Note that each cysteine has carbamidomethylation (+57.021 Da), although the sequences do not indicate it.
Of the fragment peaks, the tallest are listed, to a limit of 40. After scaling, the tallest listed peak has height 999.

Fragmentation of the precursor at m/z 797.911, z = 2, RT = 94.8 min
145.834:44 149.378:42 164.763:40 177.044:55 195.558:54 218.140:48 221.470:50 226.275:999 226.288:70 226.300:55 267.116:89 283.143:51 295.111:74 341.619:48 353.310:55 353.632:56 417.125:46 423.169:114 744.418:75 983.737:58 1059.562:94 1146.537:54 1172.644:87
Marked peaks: {"y8+": 744.418, "y11+ +SEV": 1059.562, "y12+ +L": 1172.644, "b2+ +M[Oxidation]F": 295.111, "b3+ +Q": 423.169, "a2+": 267.116}
Likeliest peptide: M[Oxidation]FQLSEVDVAALAGK, 90%
Molecular formula: C70H115N17O23S | Theoretical neutral mass: 1593.8072 Da | Explained intensity: 23% | Backbone bonds with an ion: 4 of 14 | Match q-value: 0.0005 | Source protein: Glutamyl-tRNA reductase (HemA, Q9FPR7) | Taxon: Chlamydomonas reinhardtii | Measured neutral mass: 1593.807 Da | Stretches of unproven order: M1-F2, S5-V7, D8-K15

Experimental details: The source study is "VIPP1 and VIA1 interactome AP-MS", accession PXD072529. Species listed for the study: Synechocystis sp. PCC 6803 and Chlamydomonas reinhardtii. Recorded for this sample: extract: co-immunoprecipitation eluate, in-gel trypsin digest. The peptides come from proteins digested with trypsin. Fragmentation mode: HCD.